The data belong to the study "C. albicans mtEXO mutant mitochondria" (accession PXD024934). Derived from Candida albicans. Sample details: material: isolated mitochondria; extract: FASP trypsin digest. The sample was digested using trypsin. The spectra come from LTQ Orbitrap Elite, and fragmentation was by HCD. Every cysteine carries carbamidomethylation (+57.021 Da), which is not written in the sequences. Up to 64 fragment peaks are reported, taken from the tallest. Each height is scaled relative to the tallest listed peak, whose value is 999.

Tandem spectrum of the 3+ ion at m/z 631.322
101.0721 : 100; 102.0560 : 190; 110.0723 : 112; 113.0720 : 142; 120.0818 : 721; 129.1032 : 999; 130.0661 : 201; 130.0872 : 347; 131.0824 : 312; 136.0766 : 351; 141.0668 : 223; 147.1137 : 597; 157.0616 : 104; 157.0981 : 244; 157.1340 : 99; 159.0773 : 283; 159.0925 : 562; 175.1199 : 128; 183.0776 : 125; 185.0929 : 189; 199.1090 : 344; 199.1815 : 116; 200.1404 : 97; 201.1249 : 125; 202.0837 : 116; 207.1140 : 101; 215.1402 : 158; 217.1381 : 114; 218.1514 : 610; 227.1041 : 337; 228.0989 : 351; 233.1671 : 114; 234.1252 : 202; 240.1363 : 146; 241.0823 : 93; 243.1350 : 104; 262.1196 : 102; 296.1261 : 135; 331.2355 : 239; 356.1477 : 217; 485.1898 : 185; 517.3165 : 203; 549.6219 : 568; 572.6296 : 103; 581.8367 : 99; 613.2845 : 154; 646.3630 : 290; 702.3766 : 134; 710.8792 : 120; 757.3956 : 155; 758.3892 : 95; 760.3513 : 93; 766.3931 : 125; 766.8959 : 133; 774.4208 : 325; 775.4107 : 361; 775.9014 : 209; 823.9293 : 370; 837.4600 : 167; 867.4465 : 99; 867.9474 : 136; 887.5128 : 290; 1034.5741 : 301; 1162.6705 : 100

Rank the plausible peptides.
ASSPEEEKFIQEWLAK (confident)

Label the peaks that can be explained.
- 101.0721: imm Q
- 102.0560: imm E
- 120.0818: imm F
- 129.1032: y1-H2O
- 130.0872: y1-NH3
- 131.0824: a2
- 141.0668: b2-H2O
- 147.1137: y1
- 157.0981: int SP-CO
- 159.0773: b2
- 159.0925: imm W
- 185.0929: int SP
- 199.1090: int PE-CO
- 200.1404: y2-H2O
- 201.1249: y2-NH3
- 218.1514: y2
- 227.1041: int PE
- 228.0989: b3-H2O
- 331.2355: y3
- 356.1477: int PEE
- 485.1898: int PEEE
- 517.3165: y4
- 549.6219: y13+++
- 581.8367: y9++
- 613.2845: int PEEEK
- 646.3630: y5
- 710.8792: y11++
- 757.3956: y6-NH3
- 760.3513: int PEEEKF
- 766.3931: y12-H2O++
- 766.8959: y12-NH3++
- 774.4208: y6
- 775.4107: y12++
- 823.9293: y13++
- 867.4465: y14++
- 867.9474: y14++ M+1
- 887.5128: y7
- 1034.5741: y8
- 1162.6705: y9